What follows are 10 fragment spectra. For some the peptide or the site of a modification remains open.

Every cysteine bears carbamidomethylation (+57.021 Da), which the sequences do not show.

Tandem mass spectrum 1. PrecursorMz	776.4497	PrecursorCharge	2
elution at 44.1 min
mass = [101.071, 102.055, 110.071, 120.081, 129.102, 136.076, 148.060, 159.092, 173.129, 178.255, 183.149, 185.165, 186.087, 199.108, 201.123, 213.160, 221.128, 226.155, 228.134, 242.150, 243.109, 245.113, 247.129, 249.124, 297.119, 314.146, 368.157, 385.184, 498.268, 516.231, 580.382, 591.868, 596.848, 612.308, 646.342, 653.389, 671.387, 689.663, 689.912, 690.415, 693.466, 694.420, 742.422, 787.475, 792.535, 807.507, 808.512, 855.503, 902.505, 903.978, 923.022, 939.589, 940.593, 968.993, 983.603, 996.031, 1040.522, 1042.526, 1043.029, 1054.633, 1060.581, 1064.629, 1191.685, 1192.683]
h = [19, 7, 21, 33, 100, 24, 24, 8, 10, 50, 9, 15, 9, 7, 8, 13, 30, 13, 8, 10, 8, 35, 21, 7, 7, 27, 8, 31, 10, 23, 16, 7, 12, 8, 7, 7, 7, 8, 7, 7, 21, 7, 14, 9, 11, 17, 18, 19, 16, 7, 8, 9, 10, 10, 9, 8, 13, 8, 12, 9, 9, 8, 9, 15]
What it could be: {"ANQAINPKLLQLVE picked at isotope +1": "99%"}
Intensity explained: 23%
Cleavages seen: 8 of 13
Protein's organism: Homo sapiens
Precursor neutral mass: 1550.885 Da (M+1 peak)
Assignments: imm. Q at 101.07, imm. E at 102.06, y1 at 148.06, b2 at 186.09, y2 at 247.13, b3-NH3 at 297.12, b3 at 314.15, b4-NH3 at 368.16, b4 at 385.18, b5 at 498.27, b6 at 612.31, y8 at 939.59, y8 iso1 at 940.59, b11 at 1191.69, b11 iso1 at 1192.68

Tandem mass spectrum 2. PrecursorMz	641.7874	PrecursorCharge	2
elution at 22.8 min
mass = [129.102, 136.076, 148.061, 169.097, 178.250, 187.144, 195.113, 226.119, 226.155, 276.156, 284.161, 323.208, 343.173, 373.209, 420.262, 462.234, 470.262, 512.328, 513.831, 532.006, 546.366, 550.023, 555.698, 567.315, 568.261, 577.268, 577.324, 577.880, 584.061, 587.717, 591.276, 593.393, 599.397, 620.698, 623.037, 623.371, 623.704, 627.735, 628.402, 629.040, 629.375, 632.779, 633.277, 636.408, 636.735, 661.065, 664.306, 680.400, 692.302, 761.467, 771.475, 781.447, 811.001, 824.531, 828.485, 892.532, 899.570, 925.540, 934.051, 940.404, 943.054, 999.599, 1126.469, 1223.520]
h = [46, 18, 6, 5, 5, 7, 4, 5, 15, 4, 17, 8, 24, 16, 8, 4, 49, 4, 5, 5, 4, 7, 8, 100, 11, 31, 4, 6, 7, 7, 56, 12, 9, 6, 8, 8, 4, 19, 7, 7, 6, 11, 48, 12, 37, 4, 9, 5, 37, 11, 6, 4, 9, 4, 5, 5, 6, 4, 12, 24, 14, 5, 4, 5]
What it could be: unidentified
Precursor neutral mass: 1281.560 Da

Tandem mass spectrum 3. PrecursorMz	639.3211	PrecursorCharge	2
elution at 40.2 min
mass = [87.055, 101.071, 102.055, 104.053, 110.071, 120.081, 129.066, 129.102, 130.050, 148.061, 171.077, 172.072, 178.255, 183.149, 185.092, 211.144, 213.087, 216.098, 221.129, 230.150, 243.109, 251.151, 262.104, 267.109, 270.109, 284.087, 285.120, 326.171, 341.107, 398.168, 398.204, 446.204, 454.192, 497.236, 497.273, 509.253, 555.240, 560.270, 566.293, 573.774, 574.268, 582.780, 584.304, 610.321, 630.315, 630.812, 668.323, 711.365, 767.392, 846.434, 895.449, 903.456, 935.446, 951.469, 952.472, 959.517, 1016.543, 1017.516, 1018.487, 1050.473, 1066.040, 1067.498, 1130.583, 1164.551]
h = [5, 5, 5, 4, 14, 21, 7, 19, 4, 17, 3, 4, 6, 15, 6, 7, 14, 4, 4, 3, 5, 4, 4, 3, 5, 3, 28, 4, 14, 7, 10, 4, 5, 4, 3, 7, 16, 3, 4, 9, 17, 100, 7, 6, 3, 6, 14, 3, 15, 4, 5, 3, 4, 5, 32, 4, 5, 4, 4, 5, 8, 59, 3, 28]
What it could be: unknown
Precursor neutral mass: 1276.628 Da

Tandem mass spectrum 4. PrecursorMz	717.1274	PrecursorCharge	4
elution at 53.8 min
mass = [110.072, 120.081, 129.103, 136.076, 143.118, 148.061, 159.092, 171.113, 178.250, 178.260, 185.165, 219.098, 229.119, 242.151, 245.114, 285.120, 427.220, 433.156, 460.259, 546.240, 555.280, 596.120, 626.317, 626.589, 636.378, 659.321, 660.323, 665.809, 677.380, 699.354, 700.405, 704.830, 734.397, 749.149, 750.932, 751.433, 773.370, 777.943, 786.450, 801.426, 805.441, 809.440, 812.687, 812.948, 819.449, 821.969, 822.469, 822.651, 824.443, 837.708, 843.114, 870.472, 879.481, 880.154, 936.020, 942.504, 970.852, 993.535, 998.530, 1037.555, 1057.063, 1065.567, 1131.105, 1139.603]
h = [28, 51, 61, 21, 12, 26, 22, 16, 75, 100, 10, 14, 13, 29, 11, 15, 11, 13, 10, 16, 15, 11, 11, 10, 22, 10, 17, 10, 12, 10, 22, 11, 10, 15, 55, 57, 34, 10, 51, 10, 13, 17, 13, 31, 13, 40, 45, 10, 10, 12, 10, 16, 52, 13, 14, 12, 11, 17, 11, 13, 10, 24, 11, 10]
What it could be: {"VAAFAQFGSDLDAATQQLLSRGVRLTE picked at isotope +1": "98%"}
Intensity explained: 41%
Cleavages seen: 13 of 26
Protein's organism: Homo sapiens
Precursor neutral mass: 2864.480 Da (M+1 peak)
Assignments: imm. F at 120.08, a2 at 143.12, y1 at 148.06, b2 at 171.11, b3 at 242.15, b5 at 460.26, y11^2+ at 636.38, y12^2+ at 700.41, y13^2+ at 750.93, y13^2+ iso1 at 751.43, y14-NH3^2+ at 777.94, y14^2+ at 786.45, y15^2+ at 821.97, y15^2+ iso1 at 822.47, y16-H2O^2+ at 870.47, y16^2+ at 879.48, y17^2+ at 936.02, y18^2+ at 993.54, y20^2+ at 1065.57

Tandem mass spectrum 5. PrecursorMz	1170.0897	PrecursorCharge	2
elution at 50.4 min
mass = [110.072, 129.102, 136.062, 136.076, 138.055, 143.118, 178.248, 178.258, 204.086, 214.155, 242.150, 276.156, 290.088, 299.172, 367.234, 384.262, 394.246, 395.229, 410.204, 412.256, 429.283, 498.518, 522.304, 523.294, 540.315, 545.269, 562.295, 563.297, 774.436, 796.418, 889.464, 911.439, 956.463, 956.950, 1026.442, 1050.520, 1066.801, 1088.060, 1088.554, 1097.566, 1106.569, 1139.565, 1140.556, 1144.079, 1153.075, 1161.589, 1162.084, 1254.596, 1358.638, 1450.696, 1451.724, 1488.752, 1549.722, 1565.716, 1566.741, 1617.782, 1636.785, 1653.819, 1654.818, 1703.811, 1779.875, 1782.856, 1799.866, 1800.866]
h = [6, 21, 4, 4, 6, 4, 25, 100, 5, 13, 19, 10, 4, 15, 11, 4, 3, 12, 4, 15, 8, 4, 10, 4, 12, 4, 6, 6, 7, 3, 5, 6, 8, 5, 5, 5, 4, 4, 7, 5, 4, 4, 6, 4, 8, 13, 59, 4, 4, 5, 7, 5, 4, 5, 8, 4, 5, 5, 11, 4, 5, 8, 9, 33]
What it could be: {"QLGLQPSESIFLDDLGTNLKE, carrying a sodium ion in place of a proton (+21.982 Da) at an undetermined site": "40%"}
Precursor neutral mass: 2338.165 Da
Assignments: a2 at 214.16, b2 at 242.15, y2 at 276.16, b3 at 299.17, a4 at 384.26, b4-H2O at 394.25, b4-NH3 at 395.23, b4 at 412.26, b5-H2O at 522.30, b5-NH3 at 523.29, b5 at 540.32, y7 at 774.44, y8 at 889.46, b20-NH3^2+ at 1088.06, b20-NH3^2+ iso1 at 1088.55, y10 at 1139.57, p-NH3^2+ at 1161.59, y16-NH3 at 1782.86, y16 at 1799.87

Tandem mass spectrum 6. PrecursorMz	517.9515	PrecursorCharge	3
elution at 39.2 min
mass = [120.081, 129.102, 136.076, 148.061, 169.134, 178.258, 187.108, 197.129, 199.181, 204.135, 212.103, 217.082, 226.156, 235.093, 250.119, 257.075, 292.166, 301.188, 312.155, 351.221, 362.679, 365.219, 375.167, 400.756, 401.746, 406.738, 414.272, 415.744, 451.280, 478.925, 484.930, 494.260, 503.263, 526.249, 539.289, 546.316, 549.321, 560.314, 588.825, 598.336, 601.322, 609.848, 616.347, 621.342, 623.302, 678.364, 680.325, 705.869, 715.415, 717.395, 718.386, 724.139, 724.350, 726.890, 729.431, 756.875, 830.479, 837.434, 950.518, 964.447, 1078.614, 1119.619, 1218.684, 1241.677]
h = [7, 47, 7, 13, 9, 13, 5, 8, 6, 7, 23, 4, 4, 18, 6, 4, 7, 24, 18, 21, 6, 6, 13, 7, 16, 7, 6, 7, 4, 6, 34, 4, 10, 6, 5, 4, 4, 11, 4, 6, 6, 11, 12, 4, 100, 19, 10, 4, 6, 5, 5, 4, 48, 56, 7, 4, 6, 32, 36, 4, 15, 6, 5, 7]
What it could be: no confident match
Precursor neutral mass: 1550.833 Da

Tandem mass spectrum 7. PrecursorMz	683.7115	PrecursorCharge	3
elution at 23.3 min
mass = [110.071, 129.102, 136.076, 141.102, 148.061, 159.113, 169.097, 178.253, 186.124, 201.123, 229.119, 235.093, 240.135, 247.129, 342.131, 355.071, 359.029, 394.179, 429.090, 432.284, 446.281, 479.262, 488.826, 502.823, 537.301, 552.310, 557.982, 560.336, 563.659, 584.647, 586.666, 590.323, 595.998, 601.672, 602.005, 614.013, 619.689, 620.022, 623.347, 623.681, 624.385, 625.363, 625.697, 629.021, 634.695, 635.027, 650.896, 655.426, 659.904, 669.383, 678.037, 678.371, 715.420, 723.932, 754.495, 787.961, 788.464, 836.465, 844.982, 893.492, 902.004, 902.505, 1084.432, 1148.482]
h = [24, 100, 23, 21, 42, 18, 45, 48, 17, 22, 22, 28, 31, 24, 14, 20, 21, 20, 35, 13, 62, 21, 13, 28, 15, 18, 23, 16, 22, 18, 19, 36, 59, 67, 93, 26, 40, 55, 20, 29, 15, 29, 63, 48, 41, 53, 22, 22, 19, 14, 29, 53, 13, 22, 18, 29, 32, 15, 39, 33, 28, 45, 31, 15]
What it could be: {"GSRLIKVHLDKAQQNNVE": "99%"}
Mass error: -0.0 ppm
Intensity explained: 33%
Cleavages seen: 12 of 17
Protein's organism: Homo sapiens
Precursor neutral mass: 2048.113 Da
Assignments: imm. H at 110.07, y1 at 148.06, y2-H2O at 229.12, y2 at 247.13, b8^2+ at 446.28, b9^2+ at 502.82, b10^2+ at 560.34, b11^2+ at 624.39, b12-H2O^2+ at 650.90, b6 at 655.43, b12^2+ at 659.90, p-NH3^3+ at 678.04, p-NH3^3+ iso1 at 678.37, b13-NH3^2+ at 715.42, b13^2+ at 723.93, b7 at 754.50, b14^2+ at 787.96, b14^2+ iso1 at 788.46, b15-NH3^2+ at 836.47, b15^2+ at 844.98, b16-NH3^2+ at 893.49, b16^2+ at 902.00, b16^2+ iso1 at 902.51

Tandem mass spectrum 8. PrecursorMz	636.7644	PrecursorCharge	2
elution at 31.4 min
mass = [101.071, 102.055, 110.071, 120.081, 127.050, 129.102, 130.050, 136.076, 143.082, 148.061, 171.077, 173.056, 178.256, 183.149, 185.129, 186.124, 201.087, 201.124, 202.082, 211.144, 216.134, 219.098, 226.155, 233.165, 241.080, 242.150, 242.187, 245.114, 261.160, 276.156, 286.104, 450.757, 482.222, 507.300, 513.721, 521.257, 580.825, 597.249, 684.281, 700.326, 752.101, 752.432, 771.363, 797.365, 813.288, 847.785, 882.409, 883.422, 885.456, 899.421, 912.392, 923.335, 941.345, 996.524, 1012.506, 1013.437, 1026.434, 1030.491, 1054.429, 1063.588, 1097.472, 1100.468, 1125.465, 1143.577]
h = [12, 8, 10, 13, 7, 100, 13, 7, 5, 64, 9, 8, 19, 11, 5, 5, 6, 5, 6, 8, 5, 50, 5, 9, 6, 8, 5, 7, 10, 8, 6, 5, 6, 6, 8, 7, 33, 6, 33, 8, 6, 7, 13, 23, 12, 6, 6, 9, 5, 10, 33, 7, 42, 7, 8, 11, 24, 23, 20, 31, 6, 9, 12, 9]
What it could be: {"GDSTDLSDQIAE, carrying a sodium ion in place of a proton (+21.982 Da) at an undetermined site": "90%"}
Protein's organism: Homo sapiens
Precursor neutral mass: 1271.514 Da
Assignments: imm. Q at 101.07, imm. E at 102.06, y1-H2O at 130.05, y1 at 148.06, b2 at 173.06, y2-H2O at 201.09, y2 at 219.10, y5 at 597.25, y6 at 684.28, y7 at 797.37, b8 at 813.29, y8 at 912.39, b9-H2O at 923.34, b9 at 941.35, y9 at 1013.44, a10 at 1026.43, b10 at 1054.43, a11 at 1097.47, y10 at 1100.47, b11 at 1125.47

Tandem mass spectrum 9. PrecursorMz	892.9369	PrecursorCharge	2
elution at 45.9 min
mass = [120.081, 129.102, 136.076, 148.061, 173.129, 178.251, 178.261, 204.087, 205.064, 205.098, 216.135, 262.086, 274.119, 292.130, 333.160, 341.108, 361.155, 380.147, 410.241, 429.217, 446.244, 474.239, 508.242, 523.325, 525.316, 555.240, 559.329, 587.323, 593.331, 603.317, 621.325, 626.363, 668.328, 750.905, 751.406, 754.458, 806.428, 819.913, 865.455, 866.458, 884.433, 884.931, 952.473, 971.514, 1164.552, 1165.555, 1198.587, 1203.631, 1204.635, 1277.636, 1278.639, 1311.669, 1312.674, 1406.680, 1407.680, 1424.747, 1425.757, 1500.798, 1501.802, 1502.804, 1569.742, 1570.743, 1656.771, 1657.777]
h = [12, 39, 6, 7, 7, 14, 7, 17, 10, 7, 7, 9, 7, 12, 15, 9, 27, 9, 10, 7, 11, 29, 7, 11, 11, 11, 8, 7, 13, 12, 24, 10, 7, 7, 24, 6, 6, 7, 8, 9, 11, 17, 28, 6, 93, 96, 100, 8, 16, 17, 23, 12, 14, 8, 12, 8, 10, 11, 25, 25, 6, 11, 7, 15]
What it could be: {"KSYELPDGQVITIGNE with a sodium ion in place of a proton (+21.982 Da) (unlocalised)": "90%"}
Precursor neutral mass: 1783.859 Da
Assignments: imm. Y at 136.08, b2 at 216.14, y3 at 341.11, int SYE at 380.15, b4 at 508.24, y5 at 555.24, a5 at 593.33, b5-H2O at 603.32, b5 at 621.33, y6 at 668.33, b14^2+ at 751.41, p-NH3^2+ at 884.43, p-NH3^2+ iso1 at 884.93, y9 at 952.47, y11 at 1164.55, y11 iso1 at 1165.56, y12 at 1277.64, y12 iso1 at 1278.64, y13 at 1406.68, y13 iso1 at 1407.68, b14 at 1501.80, b14 iso1 at 1502.80, y14 at 1569.74, y14 iso1 at 1570.74, y15 at 1656.77

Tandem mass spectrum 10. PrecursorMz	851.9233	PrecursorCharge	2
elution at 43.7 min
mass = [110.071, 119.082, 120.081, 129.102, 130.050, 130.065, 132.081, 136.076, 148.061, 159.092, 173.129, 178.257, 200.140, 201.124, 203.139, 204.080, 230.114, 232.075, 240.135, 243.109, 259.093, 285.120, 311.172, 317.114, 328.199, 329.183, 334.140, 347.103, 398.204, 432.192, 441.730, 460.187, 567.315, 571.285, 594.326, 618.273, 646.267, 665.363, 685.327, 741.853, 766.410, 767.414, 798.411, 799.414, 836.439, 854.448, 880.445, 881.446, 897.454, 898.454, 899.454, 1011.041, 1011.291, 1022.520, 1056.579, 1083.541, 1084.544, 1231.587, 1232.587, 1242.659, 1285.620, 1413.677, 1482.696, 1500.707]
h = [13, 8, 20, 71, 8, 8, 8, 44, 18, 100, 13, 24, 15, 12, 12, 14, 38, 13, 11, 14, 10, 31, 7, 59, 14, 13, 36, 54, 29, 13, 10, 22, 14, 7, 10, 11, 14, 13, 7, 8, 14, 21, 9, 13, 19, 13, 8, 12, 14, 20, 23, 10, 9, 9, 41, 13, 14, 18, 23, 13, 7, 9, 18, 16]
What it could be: {"CADLWPRIASNAGSIA picked at isotope +1": "90%"}
Intensity explained: 30%
Cleavages seen: 6 of 15
Protein's organism: Homo sapiens
Precursor neutral mass: 1701.832 Da (M+1 peak)
Assignments: imm. W at 159.09, y2 at 203.14, a2 at 204.08, b2 at 232.08, int NAG at 243.11, y4-H2O at 329.18, b3 at 347.10, a4 at 432.19, b4 at 460.19, a5 at 618.27, b5 at 646.27, y11 at 1056.58, b9 at 1083.54, b9 iso1 at 1084.54, y12 at 1242.66

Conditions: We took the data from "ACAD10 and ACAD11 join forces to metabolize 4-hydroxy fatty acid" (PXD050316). The sample analysed here came from Homo sapiens. Enzymatic digestion was performed using Glu-C. MS2 spectra: HCD, acquired on Orbitrap Fusion Lumos.